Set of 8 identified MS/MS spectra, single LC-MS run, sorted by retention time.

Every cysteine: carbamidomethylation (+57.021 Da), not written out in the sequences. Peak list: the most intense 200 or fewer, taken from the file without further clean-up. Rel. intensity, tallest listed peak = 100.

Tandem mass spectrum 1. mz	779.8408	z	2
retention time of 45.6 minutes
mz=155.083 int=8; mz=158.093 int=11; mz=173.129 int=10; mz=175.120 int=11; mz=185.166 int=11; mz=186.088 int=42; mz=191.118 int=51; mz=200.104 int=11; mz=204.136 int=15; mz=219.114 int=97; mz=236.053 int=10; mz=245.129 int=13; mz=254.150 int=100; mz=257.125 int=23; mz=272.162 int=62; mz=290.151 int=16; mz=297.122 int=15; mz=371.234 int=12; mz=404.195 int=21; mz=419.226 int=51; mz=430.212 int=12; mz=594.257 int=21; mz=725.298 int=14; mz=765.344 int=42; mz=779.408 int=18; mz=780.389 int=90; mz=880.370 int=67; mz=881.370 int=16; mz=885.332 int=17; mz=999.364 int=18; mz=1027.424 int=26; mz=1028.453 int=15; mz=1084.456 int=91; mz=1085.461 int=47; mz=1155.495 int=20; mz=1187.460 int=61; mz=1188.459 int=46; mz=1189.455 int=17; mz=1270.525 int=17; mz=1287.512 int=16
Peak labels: 204.14 is y2; 419.23 is y5; 765.34 is y9; 880.37 is y10; 1027.42 is y11; 1084.46 is y12; 1155.50 is y13; 219.11 is b2; 290.15 is b3; 404.20 is b4; 191.12 is a2; 158.09 is int(AN-CO); 186.09 is int(AN); 257.13 is int(AAN); 881.37 is y10 M+1; 1085.46 is y12 M+1
Top hit: FAANAGFDSSGDGGTGK [99%]
Molecular formula: C65H95N19O26
Protein match: THH1/TOM1/TOM3 domain-containing protein (THAPSDRAFT_3564, B8BY52)
Location: 256-272
Order not shown by the fragments: F1-A2, S9-D12, G13-T15, G16-K17

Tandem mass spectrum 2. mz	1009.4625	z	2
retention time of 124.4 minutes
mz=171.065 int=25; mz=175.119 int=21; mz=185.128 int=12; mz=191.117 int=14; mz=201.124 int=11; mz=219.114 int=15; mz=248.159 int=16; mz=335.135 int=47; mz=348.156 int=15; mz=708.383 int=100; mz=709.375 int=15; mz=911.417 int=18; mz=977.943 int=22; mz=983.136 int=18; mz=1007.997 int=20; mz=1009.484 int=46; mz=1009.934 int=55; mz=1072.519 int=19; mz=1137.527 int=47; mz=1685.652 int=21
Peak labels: 175.12 is y1; 708.38 is y6; 1137.53 is y11; 219.11 is b2; 348.16 is b3; 191.12 is a2; 185.13 is int(AI)
Top hit: FAEFSDAIDAGADPHDIAR [90%]
Molecular formula: C88H128N24O31
Protein match: GS catalytic domain-containing protein (GLNN, B8CGK1)
Location: 417-435
Order not shown by the fragments: F1-A2, F4-I8, D9-D13, P14-A18

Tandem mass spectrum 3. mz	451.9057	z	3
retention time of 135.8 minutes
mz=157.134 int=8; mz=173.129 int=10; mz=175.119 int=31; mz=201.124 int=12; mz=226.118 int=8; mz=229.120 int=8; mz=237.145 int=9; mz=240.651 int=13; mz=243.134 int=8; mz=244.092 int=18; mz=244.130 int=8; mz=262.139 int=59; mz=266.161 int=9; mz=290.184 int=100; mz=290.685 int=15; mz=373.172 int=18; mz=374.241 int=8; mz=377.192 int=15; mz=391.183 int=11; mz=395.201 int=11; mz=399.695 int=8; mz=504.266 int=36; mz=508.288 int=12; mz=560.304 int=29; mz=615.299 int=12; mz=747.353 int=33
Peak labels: 262.14 is y2; 391.18 is y3; 504.27 is y4; 747.35 is y6; 266.16 is b2; 395.20 is b3; 508.29 is b4; 244.13 is y2-H2O; 373.17 is y3-H2O; 615.30 is y5-NH3; 377.19 is b3-H2O; 243.13 is int(EL); 244.09 is int(DQ)
Top hit: HKELVDQLEDK [99%]
Molecular formula: C58H96N16O21
Protein match: RL13A, ribosomal protein 13A 60S large ribosomal subunit (RL13A, B8C0R3)
Location: 149-159
Order not shown by the fragments: H1-K2, D6-Q7, D10-K11

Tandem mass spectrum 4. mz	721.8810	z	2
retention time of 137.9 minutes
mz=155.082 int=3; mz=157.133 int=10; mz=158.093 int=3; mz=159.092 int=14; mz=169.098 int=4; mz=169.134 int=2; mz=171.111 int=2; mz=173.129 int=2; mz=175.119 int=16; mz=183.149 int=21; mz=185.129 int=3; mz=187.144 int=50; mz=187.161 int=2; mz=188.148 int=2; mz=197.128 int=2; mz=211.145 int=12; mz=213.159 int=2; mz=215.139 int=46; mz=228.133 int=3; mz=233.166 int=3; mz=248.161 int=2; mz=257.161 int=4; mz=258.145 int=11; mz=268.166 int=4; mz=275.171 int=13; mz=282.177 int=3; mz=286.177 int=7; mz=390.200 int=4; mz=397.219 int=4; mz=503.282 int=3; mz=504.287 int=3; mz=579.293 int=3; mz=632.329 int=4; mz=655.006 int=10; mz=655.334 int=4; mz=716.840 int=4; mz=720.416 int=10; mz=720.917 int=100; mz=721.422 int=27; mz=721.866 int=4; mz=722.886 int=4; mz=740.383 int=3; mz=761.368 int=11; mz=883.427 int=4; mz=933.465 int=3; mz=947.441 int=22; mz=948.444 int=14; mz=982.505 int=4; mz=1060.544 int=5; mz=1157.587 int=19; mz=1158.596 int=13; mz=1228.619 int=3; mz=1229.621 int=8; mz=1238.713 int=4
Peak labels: 275.17 is y2; 390.20 is y3; 503.28 is y4; 632.33 is y5; 761.37 is y6; 947.44 is y7; 1060.54 is y8; 1157.59 is y9; 579.29 is y9 2+; 1228.62 is y10; 215.14 is b2; 286.18 is b3; 257.16 is y2-H2O; 258.15 is y2-NH3; 197.13 is b2-H2O; 268.17 is b3-H2O; 187.14 is a2; 157.13 is int(LA-CO); 169.10 is int(AP); 183.15 is int(PI-CO); 185.13 is int(LA); 211.15 is int(PI); 159.09 is imm W; 188.15 is a2 M+1; 948.44 is y7 M+1; 1158.60 is y9 M+1
Top hit: TLAPIWEELDQK [99%]
Molecular formula: C66H103N15O21
Protein match: Thioredoxin domain-containing protein (THAPSDRAFT_18503, B8C7E0)
Location: 38-49
Order not shown by the fragments: T1-L2, Q11-K12

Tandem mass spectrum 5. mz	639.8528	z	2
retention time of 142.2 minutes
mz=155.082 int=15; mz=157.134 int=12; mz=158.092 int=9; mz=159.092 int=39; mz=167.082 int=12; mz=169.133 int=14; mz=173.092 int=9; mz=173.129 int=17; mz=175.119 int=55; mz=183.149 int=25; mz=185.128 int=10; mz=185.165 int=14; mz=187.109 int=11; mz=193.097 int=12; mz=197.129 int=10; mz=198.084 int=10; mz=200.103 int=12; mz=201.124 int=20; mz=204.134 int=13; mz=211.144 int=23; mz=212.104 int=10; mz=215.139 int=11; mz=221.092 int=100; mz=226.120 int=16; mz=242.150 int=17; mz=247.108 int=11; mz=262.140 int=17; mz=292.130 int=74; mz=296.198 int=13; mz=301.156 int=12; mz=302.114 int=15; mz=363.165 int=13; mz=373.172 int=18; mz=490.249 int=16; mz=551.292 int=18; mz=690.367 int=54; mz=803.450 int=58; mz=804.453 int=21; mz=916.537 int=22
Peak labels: 262.14 is y2; 490.25 is y4; 690.37 is y6; 803.45 is y7; 916.54 is y8; 221.09 is b2; 292.13 is b3; 363.17 is b4; 373.17 is y3-H2O; 193.10 is a2; 157.13 is int(AL-CO); 173.13 is int(LS-CO); 185.13 is int(AL); 200.10 is int(GAA); 201.12 is int(LS); 804.45 is y7 M+1
Top hit: YGAALLSLVEDK [99%]
Molecular formula: C58H95N13O19
Protein match: W2 domain-containing protein (THAPSDRAFT_24550, B8CAP0)
Location: 758-769
Order not shown by the fragments: Y1-G2, S7-L8, V9-E10, D11-K12

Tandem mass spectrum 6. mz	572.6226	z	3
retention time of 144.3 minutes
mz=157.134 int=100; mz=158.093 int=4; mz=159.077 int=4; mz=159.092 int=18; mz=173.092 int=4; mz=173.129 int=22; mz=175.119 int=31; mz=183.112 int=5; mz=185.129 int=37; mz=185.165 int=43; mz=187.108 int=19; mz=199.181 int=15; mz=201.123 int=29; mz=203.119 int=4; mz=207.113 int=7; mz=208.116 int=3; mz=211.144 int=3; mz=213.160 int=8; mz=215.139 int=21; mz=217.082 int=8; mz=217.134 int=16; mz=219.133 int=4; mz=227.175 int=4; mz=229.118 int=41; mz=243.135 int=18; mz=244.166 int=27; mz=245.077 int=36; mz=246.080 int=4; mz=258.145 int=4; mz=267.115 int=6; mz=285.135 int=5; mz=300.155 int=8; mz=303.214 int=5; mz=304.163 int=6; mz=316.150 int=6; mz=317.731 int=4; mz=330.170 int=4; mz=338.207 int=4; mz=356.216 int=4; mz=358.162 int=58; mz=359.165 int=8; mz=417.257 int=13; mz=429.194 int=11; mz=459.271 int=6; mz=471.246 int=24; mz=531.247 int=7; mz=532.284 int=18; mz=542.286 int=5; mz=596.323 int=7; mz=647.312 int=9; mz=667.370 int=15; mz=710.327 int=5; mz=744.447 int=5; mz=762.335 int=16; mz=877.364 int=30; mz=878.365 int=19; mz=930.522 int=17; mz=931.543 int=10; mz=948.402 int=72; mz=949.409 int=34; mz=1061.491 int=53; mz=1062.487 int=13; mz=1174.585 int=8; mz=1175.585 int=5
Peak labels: 175.12 is y1; 303.21 is y2; 417.26 is y3; 532.28 is y4; 647.31 is y5; 762.34 is y6; 877.36 is y7; 948.40 is y8; 1061.49 is y9; 531.25 is y9 2+; 185.13 is b2; 542.29 is b5; 158.09 is y1-NH3; 157.13 is a2; 199.18 is int(IL-CO); 201.12 is int(LD-CO); 215.14 is int(EL-CO); 217.08 is int(DE-CO); 227.18 is int(IL); 229.12 is int(LD); 243.14 is int(EL); 245.08 is int(DE); 300.16 is int(LAD); 338.21 is int(ELL-H2O); 356.22 is int(ELL); 358.16 is int(LDE); 471.25 is int(ILDE); 246.08 is int(DE) M+1; 359.17 is int(LDE) M+1; 878.37 is y7 M+1; 949.41 is y8 M+1; 1062.49 is y9 M+1
Top hit: AILDELLADDDDNKR [99%]
Molecular formula: C71H118N20O29
Protein match: HisD, histidinol dehydrogenase (THAPS_269935, B5YLM0)
Location: 28-42
Order not shown by the fragments: A1-I2, L3-E5

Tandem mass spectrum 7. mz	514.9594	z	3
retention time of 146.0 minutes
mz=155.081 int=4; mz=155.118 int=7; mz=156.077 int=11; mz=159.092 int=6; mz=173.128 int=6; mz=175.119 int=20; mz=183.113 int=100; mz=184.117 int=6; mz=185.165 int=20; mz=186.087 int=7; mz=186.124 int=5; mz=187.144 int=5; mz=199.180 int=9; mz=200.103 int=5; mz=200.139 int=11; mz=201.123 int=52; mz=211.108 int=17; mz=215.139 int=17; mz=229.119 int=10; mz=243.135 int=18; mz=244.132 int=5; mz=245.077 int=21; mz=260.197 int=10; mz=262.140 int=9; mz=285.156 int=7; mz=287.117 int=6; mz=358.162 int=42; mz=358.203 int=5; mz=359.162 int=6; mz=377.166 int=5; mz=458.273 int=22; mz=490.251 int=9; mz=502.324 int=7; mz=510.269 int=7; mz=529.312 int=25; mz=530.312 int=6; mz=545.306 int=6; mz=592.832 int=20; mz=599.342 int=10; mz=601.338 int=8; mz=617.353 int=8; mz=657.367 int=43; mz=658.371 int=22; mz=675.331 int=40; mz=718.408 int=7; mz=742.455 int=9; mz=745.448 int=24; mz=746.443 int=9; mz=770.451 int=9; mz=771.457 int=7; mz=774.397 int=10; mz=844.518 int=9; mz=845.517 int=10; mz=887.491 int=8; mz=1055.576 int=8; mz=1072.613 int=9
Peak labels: 260.20 is y2; 187.14 is y3 2+; 502.32 is y4; 617.35 is y5; 745.45 is y6; 844.52 is y7; 601.34 is y10 2+; 229.12 is b2; 599.34 is y5-H2O; 592.83 is y10-NH3 2+; 211.11 is b2-H2O; 201.12 is a2; 358.16 is int(IED); 359.16 is int(IED) M+1
Top hit: EVIEDLVKDELIK [99%]
Molecular formula: C69H119N15O24
Protein match: NAD(P)-binding domain-containing protein (THAPSDRAFT_21517, B8BVP1)
Location: 484-496
Order not shown by the fragments: E1-V2, E4-L6, I12-K13

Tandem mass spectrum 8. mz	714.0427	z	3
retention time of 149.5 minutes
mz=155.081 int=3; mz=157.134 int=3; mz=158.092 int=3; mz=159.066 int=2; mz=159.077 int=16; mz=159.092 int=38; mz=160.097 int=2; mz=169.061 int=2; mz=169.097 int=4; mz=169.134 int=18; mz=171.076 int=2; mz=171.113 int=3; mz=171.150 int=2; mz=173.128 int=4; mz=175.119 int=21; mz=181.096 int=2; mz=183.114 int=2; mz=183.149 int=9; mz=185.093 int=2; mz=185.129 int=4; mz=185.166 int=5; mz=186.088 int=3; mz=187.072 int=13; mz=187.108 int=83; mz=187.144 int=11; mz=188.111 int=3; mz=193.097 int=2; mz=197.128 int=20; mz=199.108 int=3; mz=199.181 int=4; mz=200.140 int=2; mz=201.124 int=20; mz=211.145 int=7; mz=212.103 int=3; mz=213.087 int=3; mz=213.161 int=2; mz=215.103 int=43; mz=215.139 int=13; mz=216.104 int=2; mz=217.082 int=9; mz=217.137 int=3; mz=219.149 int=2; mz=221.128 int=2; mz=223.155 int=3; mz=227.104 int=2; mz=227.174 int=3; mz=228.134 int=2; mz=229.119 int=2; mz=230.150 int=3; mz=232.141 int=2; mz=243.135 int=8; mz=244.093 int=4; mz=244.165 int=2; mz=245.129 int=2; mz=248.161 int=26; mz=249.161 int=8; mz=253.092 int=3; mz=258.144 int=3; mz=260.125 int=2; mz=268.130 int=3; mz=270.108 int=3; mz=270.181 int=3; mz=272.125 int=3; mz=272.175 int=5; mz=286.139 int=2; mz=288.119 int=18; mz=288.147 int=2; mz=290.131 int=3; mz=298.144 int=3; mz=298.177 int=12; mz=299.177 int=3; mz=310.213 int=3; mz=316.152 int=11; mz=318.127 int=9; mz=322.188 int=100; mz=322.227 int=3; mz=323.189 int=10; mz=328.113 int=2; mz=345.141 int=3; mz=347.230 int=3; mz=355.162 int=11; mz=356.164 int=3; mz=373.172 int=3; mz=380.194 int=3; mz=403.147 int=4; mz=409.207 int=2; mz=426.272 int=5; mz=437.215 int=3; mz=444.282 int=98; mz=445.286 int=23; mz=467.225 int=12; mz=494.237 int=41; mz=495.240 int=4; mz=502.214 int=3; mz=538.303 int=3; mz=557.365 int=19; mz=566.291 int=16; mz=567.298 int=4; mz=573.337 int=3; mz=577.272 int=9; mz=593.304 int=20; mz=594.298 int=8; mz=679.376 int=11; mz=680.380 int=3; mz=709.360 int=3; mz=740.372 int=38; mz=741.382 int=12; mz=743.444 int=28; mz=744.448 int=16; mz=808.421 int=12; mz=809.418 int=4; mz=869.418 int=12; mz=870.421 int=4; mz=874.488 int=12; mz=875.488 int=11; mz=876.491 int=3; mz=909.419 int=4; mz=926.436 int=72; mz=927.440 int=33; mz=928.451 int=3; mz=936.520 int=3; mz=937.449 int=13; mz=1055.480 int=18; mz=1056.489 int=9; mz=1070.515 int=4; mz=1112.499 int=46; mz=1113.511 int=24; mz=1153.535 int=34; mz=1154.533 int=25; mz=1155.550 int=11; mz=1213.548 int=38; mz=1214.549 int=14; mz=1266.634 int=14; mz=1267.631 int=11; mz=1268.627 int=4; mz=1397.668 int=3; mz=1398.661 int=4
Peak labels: 248.16 is y2; 347.23 is y3; 444.28 is y4; 557.37 is y5; 743.44 is y6; 874.49 is y7; 215.14 is b2; 467.23 is b4; 566.29 is b5; 679.38 is b6; 808.42 is b7; 937.45 is b8; 1153.54 is b10; 577.27 is b10 2+; 1266.63 is b11; 1397.67 is b12; 230.15 is y2-H2O; 426.27 is y4-H2O; 270.18 is y5-H2O 2+; 197.13 is b2-H2O; 187.14 is a2; 538.30 is a5; 298.18 is int(PVT); 310.21 is int(IPV); 159.09 is imm W; 160.10 is imm W M+1; 299.18 is int(PVT) M+1; 445.29 is y4 M+1; 567.30 is b5 M+1; 680.38 is b6 M+1; 744.45 is y6 M+1; 809.42 is b7 M+1; 875.49 is y7 M+1; 876.49 is y7 M+2; 1154.53 is b10 M+1; 1267.63 is b11 M+1; 1268.63 is b11 M+2; 1398.66 is b12 M+1
Top hit: TLDHVLEETDLMWIPVTK [90%]
Molecular formula: C97H154N22O30S
Protein match: Phosphoglycerate mutase (PGAM2, B8BZ70)
Location: 100-117
Order not shown by the fragments: T1-L2, D3-H4, T9-D10, T17-K18

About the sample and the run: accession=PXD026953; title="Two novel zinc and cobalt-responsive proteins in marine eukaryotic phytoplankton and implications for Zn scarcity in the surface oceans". The study asks how marine diatoms respond at the proteome level to scarce zinc and cobalt, and identifies two Zn/Co responsive proteins (ZCRP-A and ZCRP-B). In this dataset, Thalassiosira pseudonana cultures grown with added zinc (no cobalt) or with a range of added cobalt (no zinc) were analysed by label-free global proteomics. Experimental condition: organism: Thalassiosira pseudonana; strain: CCMP1335; material: whole cells; treatment: cobalt added (no zinc); time: log phase; medium: EDTA-buffered trace metal seawater medium. The proteins had been digested by trypsin. Acquired on Q Exactive.